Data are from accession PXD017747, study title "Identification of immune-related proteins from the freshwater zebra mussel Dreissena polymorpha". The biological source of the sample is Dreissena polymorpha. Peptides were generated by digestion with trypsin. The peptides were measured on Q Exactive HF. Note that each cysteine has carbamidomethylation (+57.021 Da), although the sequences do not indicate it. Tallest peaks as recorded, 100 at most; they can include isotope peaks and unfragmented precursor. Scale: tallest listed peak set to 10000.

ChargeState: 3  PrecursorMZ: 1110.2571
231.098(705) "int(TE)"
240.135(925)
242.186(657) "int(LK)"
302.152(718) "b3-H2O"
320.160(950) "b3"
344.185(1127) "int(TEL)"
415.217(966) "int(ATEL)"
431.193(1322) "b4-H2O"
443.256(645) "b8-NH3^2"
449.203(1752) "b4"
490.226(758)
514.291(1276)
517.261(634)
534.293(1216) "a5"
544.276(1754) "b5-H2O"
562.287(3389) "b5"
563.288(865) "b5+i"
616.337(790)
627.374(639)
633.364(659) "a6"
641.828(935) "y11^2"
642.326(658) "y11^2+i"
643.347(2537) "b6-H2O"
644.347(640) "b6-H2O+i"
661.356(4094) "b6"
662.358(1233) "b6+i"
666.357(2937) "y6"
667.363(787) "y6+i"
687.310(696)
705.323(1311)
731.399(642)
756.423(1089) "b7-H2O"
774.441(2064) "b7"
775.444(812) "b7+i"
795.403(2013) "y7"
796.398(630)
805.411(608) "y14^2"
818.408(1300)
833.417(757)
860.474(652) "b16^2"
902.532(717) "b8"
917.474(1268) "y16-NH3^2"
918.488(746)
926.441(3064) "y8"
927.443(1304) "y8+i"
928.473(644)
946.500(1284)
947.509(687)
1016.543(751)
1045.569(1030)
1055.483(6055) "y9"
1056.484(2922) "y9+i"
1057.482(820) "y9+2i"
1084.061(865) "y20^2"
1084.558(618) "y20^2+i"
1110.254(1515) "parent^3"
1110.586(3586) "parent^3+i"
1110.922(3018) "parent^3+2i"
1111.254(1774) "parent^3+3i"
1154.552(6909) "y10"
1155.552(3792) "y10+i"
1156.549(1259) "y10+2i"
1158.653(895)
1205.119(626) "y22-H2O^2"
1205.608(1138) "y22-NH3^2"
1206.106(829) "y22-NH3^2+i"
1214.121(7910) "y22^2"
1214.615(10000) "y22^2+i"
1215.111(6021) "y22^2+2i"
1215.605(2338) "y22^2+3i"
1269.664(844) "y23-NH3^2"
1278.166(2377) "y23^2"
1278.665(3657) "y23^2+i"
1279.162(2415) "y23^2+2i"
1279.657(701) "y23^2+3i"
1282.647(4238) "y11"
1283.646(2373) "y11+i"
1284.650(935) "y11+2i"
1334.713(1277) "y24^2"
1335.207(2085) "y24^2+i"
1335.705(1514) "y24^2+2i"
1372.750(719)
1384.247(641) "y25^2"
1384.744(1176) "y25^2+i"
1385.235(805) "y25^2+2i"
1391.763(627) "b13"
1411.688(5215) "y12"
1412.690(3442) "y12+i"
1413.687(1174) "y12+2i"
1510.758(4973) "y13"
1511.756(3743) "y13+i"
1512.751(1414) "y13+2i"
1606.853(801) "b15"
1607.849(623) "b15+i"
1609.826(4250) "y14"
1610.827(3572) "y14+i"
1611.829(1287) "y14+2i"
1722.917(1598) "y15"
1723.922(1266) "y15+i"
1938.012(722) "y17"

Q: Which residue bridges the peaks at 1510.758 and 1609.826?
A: The match is valine (V): gap 99.068, residue mass 99.068.

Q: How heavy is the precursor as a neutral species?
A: The expression (m/z − 1.00728) × 3 evaluates to 3327.749 Da.

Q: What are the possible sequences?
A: FATELVLKPYTGASQIVVEKVEMEGSSFIR [very strong, 99%]

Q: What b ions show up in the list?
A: b3, b4, b5, b6, b7, b8, b13, b15 and b16.

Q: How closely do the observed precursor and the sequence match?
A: By calculation the m/z is 1110.2548, which means an error of +2.1 ppm.

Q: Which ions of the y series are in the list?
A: y6, y7, y8, y9, y10, y11, y12, y13, y14, y15, y17, y20, y22, y23, y24 and y25.